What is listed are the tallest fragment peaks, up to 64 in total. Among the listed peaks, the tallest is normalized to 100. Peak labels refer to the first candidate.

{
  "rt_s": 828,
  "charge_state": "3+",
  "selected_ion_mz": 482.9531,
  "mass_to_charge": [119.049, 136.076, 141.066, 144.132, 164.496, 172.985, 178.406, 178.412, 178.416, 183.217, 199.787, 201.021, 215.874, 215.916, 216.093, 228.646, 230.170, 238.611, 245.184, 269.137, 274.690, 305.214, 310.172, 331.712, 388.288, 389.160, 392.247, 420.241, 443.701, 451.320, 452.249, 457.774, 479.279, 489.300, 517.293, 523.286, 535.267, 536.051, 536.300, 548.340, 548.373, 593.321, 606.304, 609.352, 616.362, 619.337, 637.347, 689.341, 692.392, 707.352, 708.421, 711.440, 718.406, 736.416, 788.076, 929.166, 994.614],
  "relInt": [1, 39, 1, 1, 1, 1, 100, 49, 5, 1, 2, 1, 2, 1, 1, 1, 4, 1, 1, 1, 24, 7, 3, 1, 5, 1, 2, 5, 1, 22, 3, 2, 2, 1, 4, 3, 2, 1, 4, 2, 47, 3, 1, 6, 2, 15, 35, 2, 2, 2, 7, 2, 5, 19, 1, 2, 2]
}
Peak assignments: 451.320 -> y1 +K(tmtpro), 548.373 -> y2 +P, 274.690 -> y2(2+), 711.440 -> y3 +Y, 392.247 -> b1 +(tmtpro)-S, 479.279 -> b2 +S, 536.300 -> b3 +G, 637.347 -> b4 +T, 736.416 -> b5 +V, 619.337 -> b4-H2O, 718.406 -> b5-H2O, 609.352 -> a4, 708.421 -> a5, 136.076 -> imm. Y, 305.214 -> whole tag
Proposed peptide: (tmtpro)-SSGTVYPK(tmtpro)
Assignment confidence: firm
Chemical formula: C53[13C]14H109N11[15N]4O19 | Calculated monoisotopic mass: 1445.8375 Da | Share of listed intensity explained: 51% | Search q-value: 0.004

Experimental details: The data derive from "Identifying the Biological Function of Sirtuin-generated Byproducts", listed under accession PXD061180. The origin of the sample is Homo sapiens. Experimental condition: strain: HCT116; material: cell lysate; extract: soluble fraction after 48-58 °C heat gradient; multiplexed treatments: water control, O-acetyl-ADP-ribose, ADP-ribose, nicotinamide, NAD, AMP (1 mM each). The proteins were cleaved with trypsin. Instrument used: Orbitrap Fusion Lumos. Fragmentation used: HCD.